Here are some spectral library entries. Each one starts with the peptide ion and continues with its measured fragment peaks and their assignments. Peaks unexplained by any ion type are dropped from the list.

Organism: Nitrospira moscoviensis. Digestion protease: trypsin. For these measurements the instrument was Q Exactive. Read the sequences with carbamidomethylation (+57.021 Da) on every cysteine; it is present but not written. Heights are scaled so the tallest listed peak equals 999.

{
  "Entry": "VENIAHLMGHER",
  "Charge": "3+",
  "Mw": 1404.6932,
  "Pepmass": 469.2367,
  "peakList": [[110.071, 999, "immonium H"], [175.118, 372, "y1"], [201.123, 529, "a2"], [244.092, 295, "internal EN"], [589.298, 288, "y10^2"], [629.274, 530, "y5"], [742.358, 535, "y6"], [879.413, 360, "y7"], [950.449, 498, "y8"]]
}
Probability: 99%

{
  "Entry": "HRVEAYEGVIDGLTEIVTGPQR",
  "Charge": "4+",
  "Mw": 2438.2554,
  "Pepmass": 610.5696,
  "peakList": [[175.118, 293, "y1"], [200.618, 98, "y3^2"], [286.137, 190, "internal EGV"], [383.200, 145, "y3-NH3"], [400.229, 202, "y3"], [440.220, 100, "y4-NH3"], [457.250, 684, "y4"], [471.722, 560, "b8^2"], [514.267, 91, "b14^3"], [521.258, 479, "b9^2"], [558.298, 999, "y5"], [577.799, 93, "b10^2"], [635.310, 248, "b11^2"], [657.365, 890, "y6"], [663.824, 509, "b12^2"], [711.353, 109, "b13-H2O^2"], [720.362, 116, "b13^2"], [756.373, 113, "b6"], [761.884, 209, "b14-H2O^2"], [762.381, 239, "b14-NH3^2"], [770.448, 328, "y7"], [826.401, 136, "b15-H2O^2"], [835.409, 115, "b15^2"], [885.418, 148, "b7"], [899.495, 198, "y8"], [942.441, 359, "b8"], [1000.532, 97, "y9"], [1041.507, 370, "b9"], [1154.588, 111, "b10"]]
}
Probability: 99%

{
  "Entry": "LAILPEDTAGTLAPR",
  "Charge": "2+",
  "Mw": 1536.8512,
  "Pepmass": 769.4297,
  "peakList": [[157.133, 82, "a2"], [175.118, 30, "y1"], [183.149, 28, "internal LP-CO"], [185.127, 520, "b2"], [199.106, 67, "internal PE-CO"], [199.180, 72, "internal IL-CO"], [211.144, 26, "internal LP"], [227.101, 99, "internal PE"], [227.174, 54, "internal IL"], [255.143, 19, "y2-NH3"], [272.170, 67, "y2"], [280.203, 19, "b3-H2O"], [298.211, 559, "b3"], [342.126, 76, "internal PED"], [343.206, 40, "y3"], [383.299, 40, "a4"], [411.296, 16, "b4"], [443.172, 31, "internal PEDT"], [456.289, 22, "y4"], [514.210, 20, "internal PEDTA"], [555.279, 30, "y11-H2O^2"], [564.285, 154, "y11^2"], [614.360, 101, "y6"], [620.822, 25, "y12^2"], [685.398, 68, "y7"], [786.442, 200, "y8"], [901.466, 178, "y9"], [1030.510, 101, "y10"], [1127.561, 999, "y11"], [1240.645, 80, "y12"]]
}
Probability: 99%

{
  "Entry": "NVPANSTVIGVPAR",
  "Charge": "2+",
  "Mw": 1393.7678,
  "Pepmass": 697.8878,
  "peakList": [[141.102, 400, "internal PA-CO"], [169.096, 514, "internal PA"], [175.119, 175, "y1"], [186.123, 999, "a2"], [214.118, 200, "b2"], [283.138, 305, "internal PAN"], [311.168, 47, "b3"], [326.181, 133, "y3-NH3"], [343.205, 404, "y3"], [370.171, 102, "internal PANS"], [442.273, 55, "y4"], [499.296, 429, "y5"], [570.288, 43, "internal PANSTV"], [582.326, 43, "y12-H2O^2"], [582.817, 70, "y12-NH3^2"], [591.330, 80, "y12^2"], [612.380, 408, "y6"], [711.447, 305, "y7"], [812.495, 176, "y8"], [899.532, 214, "y9"], [996.535, 44, "y10-NH3"], [1013.567, 284, "y10"], [1084.599, 159, "y11"], [1181.659, 576, "y12"]]
}
Probability: 99%